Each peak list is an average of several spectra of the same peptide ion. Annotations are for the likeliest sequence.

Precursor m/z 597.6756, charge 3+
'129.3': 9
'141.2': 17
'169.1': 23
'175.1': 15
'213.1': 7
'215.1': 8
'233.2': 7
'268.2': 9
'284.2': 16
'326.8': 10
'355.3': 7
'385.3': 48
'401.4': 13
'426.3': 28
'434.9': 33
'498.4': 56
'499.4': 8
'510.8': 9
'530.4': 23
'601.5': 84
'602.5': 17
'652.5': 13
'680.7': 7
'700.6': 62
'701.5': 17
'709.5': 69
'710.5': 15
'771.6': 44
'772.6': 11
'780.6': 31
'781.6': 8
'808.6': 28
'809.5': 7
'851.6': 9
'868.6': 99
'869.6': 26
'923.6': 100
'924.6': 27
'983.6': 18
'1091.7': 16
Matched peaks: {"175.1": "y1 +R", "401.4": "y3 +II", "530.4": "y4 +E", "601.5": "y5 +A", "700.6": "y6 +V", "771.6": "y7 +A", "868.6": "y8 +P", "434.9": "y8(2+)", "983.6": "y9 +D", "385.3": "b3 +RLD", "498.4": "b4 +I", "652.5": "b6 +PG", "326.8": "b6(2+)", "709.5": "b7 +G", "355.3": "b7(2+)", "808.6": "b8 +V", "923.6": "b9 +D", "510.8": "b10(2+) +P", "1091.7": "b11 +A", "851.6": "y8-NH3", "499.4": "b4 iso1", "602.5": "y5 iso1", "701.5": "y6 iso1", "710.5": "b7 iso1", "772.6": "y7 iso1", "809.5": "b8 iso1", "869.6": "y8 iso1", "924.6": "b9 iso1"}
First choice: RLDIPGGVDPAVAEIIR (confidence 99%)
PTMs: none; Formula: C79H135N23O24; Explained intensity: 84%; Order not fixed by the main ion series: R1-D3, P5-G6

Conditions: The sample comes from Zea mays. Dissociation method: HCD. MS2 resolution: low (0.5 m/z tolerance).